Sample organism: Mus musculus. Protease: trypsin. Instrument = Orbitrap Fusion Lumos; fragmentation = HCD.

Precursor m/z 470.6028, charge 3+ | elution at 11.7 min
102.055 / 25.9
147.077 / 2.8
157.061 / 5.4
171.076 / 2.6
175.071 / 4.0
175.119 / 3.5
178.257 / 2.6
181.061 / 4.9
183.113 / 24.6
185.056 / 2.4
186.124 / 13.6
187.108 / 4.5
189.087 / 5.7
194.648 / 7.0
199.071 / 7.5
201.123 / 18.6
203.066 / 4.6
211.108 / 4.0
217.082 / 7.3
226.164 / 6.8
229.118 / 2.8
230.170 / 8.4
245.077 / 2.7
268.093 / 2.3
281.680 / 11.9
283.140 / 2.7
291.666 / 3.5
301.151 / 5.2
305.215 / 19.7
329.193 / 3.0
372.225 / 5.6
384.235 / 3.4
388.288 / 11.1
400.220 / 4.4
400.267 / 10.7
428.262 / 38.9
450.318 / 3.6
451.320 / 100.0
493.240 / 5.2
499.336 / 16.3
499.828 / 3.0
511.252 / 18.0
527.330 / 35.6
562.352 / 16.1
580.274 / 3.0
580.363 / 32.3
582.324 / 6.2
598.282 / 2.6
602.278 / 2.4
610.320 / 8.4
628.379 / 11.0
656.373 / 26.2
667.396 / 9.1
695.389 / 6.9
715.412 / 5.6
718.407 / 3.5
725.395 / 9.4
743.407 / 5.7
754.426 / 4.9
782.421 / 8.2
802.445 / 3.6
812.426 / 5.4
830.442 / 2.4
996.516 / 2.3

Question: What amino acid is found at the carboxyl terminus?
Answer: That is lysine (K).

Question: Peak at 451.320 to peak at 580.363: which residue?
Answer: Delta = 129.043; match: glutamate (E) (residue mass 129.043).

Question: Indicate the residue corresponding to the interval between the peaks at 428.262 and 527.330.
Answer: Observed 99.068, residue mass 99.068, matched to valine (V).

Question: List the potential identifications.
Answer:
#1 RATVVESSEK(+304.21): 99%

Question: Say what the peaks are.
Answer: y1 (451.320); b4 (428.262); b5 (527.330); y2 (580.363); b6 (656.373); imm E (102.055); int TV-18 (183.113); cleaved tag (305.215); int TV (201.123); a5 (499.336); y2-18 (562.352); y2-18^2 (281.680); a6 (628.379); a4 (400.267); b7-18 (725.395); y3 (667.396); int ES-18 (199.071); int ES (217.082); y1^2 (226.164); int ES-28 (189.087); b7 (743.407); a7 (715.412); b8-18 (812.426); int SS-18 (157.061); y4 (754.426); int VE-18 (211.108); int SS (175.071); a8 (802.445); b3 (329.193); int VE (229.118); int SS-28 (147.077); b8 (830.442)

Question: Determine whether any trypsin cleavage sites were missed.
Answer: Yes: after R1 (1 in all).

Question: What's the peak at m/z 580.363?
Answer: m/z 580.363 represents y2, namely the last 2 residues (EK), charge 1+.

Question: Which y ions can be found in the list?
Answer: y1, y2, y3 and y4.